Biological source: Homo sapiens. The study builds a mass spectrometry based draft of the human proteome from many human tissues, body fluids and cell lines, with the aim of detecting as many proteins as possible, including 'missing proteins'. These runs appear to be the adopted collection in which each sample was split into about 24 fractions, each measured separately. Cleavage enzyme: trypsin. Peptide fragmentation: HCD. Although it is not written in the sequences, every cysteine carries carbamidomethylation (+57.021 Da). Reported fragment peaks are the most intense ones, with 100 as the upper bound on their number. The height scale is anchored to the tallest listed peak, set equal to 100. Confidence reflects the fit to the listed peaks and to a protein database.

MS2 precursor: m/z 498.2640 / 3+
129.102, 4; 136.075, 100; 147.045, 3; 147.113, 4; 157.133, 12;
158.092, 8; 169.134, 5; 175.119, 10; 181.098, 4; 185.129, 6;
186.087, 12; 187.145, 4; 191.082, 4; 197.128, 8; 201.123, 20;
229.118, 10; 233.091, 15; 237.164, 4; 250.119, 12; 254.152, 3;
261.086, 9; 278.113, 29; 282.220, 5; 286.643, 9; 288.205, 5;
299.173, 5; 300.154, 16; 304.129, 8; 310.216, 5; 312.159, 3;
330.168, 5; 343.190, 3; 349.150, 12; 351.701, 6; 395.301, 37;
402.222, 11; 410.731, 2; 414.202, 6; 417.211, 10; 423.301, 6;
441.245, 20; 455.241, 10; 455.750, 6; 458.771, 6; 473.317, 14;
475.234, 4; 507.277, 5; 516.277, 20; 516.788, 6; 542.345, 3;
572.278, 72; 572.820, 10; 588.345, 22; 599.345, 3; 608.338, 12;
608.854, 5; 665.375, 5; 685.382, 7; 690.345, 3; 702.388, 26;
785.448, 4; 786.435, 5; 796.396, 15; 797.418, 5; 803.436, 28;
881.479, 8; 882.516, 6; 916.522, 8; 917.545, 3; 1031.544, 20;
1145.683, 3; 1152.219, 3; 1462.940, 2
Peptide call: YNALDLTNN[Deamidated]GKLR
Estimated confidence: 0.99
Close rivals: none
Mods: deamidation on N9; Calculated monoisotopic mass: 1491.7682 Da; Error: +1.3 ppm; Bonds covered: 10 of 12; Protein match: Apolipoprotein B-100 (APOB, P04114); Observed mass: 1491.770 Da; Residues whose order the peaks leave open: Y1-N2, G10-K11
Fragment matches: Imm-Y = 136.08 | internal-AL-CO = 157.13 | y1-NH3 = 158.09 | y1 = 175.12 | internal-AL = 185.13 | internal-NA = 186.09 | internal-LD-CO = 201.12 | internal-LD = 229.12 | y4^2 = 237.16 | a2 = 250.12 | b2-NH3 = 261.09 | b2 = 278.11 | y2 = 288.21 | internal-NAL = 299.17 | internal-ALD = 300.15 | internal-DLT = 330.17 | b3 = 349.15 | y6^2 = 351.70 | y7^2 = 402.22 | y4 = 473.32 | y9-H2O^2 = 507.28 | y9^2 = 516.28 | y10^2 = 572.82 | y5 = 588.35 | y11^2 = 608.34 | b6 = 690.35 | y6 = 702.39 | y7 = 803.44 | y8 = 916.52 | y9 = 1031.54